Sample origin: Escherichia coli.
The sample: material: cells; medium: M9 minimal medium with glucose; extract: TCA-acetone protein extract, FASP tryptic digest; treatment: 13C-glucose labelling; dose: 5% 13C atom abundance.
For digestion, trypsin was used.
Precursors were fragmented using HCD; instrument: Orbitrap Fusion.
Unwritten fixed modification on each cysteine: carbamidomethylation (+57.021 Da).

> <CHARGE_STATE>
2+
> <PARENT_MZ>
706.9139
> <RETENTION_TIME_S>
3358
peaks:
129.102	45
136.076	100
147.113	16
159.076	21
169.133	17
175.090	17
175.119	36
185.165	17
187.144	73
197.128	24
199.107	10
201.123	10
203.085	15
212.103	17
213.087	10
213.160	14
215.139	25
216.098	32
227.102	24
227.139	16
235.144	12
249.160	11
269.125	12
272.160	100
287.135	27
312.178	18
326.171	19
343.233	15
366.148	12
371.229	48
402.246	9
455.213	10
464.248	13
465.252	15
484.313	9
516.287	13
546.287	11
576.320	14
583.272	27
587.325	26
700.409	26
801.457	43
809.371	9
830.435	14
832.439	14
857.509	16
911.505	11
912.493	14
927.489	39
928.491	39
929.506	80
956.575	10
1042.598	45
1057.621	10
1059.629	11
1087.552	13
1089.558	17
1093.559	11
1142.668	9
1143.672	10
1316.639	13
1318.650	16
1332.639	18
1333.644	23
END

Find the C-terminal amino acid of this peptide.
R (arginine).

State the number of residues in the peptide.
A total of 14 residues.

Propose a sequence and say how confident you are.
  SALVIQTLANGAVR | secure, 99%

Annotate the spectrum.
[(159.076, "b2"), (175.119, "y1"), (272.160, "b3"), (343.233, "a4"), (371.229, "b4"), (402.246, "y4"), (484.313, "b5"), (516.287, "y5"), (587.325, "y6"), (700.409, "y7"), (801.457, "y8"), (911.505, "y9-H2O"), (912.493, "y9-NH3"), (1042.598, "y10")]
Probably mixed in: TNAATVAVIQDALK/2 at m/z 707.90, with y1 147.113, b2 216.098, b3 287.135, y8 857.509, y9 956.575, y10 1057.621